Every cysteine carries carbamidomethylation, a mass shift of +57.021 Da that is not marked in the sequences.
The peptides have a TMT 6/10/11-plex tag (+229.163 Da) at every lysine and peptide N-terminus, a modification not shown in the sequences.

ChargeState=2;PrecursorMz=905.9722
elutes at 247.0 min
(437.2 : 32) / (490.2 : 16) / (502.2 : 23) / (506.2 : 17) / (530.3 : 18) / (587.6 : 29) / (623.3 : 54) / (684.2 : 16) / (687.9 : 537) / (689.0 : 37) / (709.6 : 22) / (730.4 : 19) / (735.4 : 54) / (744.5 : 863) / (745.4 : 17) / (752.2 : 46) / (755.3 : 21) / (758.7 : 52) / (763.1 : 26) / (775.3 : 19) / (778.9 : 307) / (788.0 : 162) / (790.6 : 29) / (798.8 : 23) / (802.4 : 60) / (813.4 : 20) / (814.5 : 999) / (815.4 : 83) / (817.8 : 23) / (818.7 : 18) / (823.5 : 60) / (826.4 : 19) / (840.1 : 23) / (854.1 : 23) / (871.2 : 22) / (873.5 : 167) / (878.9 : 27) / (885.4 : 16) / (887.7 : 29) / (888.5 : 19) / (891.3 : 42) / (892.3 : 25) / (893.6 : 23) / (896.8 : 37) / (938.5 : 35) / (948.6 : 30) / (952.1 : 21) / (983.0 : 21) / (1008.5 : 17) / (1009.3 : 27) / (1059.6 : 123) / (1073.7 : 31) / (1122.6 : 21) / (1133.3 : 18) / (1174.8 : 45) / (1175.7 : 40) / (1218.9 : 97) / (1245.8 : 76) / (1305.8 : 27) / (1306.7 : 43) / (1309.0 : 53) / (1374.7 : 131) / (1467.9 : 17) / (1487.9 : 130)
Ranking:
- LFAQLAGEDAEISAF (confidence 0.90)
Modifications: only the fixed ones
Chemical formula: C80[13C]4H128N17[15N]O26
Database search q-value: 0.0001
Protein: Calpain-2 catalytic subunit (Capn2, Q07009)
Organism: Rattus norvegicus
Neutral mass: 1809.930 Da
Specificity: one end was not made by the enzyme
Residues whose order the peaks leave open: L1-Q4, G7-E8, D9-A10, S13-F15
Peaks accounted for:
437.2: y4+
752.2: y7+
938.5: y9+
1009.3: y10+
1122.6: y11+
802.4: b5+
873.5: b6+
1059.6: b8+
1245.8: b10+
1374.7: b11+
1487.9: b12+

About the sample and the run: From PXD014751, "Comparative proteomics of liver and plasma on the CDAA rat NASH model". The analysed material came from Rattus norvegicus. Liver homogenised, or plasma depleted of six abundant proteins; SDS denaturation, TCEP/iodoacetamide, acetone precipitation, trypsin/LysC digest, TMT labelling, high-pH reversed-phase fractionation into 8 fractions; nanoLC C18 75 cm, Orbitrap Fusion Lumos SPS-MS3. Sample details: strain: Han Wistar (RjHan:WI); time: 12 weeks on diet; diet: CDAA and CSAA animals mixed in one TMT plex. Protein digestion was performed with trypsin. Which instrument and fragmentation? Orbitrap Fusion Lumos and CID. Fragment m/z values are accurate only to about 0.5.